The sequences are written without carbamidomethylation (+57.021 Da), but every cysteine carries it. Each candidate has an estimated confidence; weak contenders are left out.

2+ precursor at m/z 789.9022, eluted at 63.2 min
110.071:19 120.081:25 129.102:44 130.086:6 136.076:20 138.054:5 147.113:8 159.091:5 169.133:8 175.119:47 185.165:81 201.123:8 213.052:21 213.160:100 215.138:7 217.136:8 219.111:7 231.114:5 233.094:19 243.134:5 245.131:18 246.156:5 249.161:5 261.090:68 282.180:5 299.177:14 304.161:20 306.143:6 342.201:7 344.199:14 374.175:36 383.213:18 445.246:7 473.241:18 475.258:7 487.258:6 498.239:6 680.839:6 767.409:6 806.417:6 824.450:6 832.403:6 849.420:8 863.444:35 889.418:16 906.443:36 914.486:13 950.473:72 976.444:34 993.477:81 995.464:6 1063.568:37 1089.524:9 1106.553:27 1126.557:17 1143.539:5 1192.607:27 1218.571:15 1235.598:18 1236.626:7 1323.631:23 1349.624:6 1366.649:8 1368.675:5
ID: VLMELSGCTLK[Carbamyl]ER [highly likely, 90%]
Mods: carbamylation on K11
Monoisotopic mass: 1577.7905 Da
Share of listed intensity explained: 59%
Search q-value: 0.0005
Organism: Dreissena polymorpha
Measured neutral mass: 1577.790 Da
Stretches of unproven order: V1-L2, C8-L10
Fragment matches: y1+ (175.119) | a2+ (185.165) | LS internal (201.123) | b2+ (213.160) | TL internal (215.138) | LM-CO internal (217.136) | ME-CO internal (233.094) | EL internal (243.134) | LM internal (245.131) | ME internal (261.090) | y2+ (304.161) | b3+ (344.199) | LME internal (374.175) | a4+ (445.246) | b4+ (473.241) | y3+ (475.258) | LMEL internal (487.258) | y6-NH3+ (832.403) | y6+ (849.420) | y7-NH3+ (889.418) | y7+ (906.443) | y8-NH3+ (976.444) | y8+ (993.477) | y9-NH3+ (1089.524) | y9+ (1106.553) | y10-NH3+ (1218.571) | y10+ (1235.598) | y11-NH3+ (1349.624) | y11+ (1366.649)

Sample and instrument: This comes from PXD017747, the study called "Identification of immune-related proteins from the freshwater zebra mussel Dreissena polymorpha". Sample source (organism): Dreissena polymorpha. The enzyme used for digestion was trypsin. Instrument used: Q Exactive HF.